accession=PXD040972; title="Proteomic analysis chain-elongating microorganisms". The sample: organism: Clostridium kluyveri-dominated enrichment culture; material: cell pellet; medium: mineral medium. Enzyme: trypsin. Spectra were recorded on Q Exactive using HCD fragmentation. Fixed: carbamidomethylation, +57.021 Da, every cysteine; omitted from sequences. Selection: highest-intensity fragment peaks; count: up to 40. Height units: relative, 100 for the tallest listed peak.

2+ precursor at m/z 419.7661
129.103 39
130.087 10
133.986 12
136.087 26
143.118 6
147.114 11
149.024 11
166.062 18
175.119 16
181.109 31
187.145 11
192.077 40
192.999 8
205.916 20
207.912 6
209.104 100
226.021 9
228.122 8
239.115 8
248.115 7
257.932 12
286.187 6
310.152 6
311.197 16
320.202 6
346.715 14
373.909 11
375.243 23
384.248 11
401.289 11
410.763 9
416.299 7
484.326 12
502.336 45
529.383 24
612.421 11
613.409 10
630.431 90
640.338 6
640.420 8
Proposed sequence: AHTLLRK
Posterior probability: 0.98
Other contenders: none
PTMs: none
Chemical formula: C37H67N13O9
Monoisotopic mass: 837.5185 Da
Explained intensity: 58%
Bonds covered: 5 of 6
Precursor neutral mass: 837.518 Da
Matched peaks: y1-H2O (129.103) | y1-NH3 (130.087) | y1 (147.114) | a2 (181.109) | b2 (209.104) | int HT (239.115) | y2-NH3 (286.187) | b3 (310.152) | b6²⁺ (346.715) | y6-H2O²⁺ (375.243) | y6²⁺ (384.248) | parent-H2O²⁺ (410.763) | y3 (416.299) | int TLLR (484.326) | y4 (529.383) | y5-H2O (612.421) | y5-NH3 (613.409) | y5 (630.431)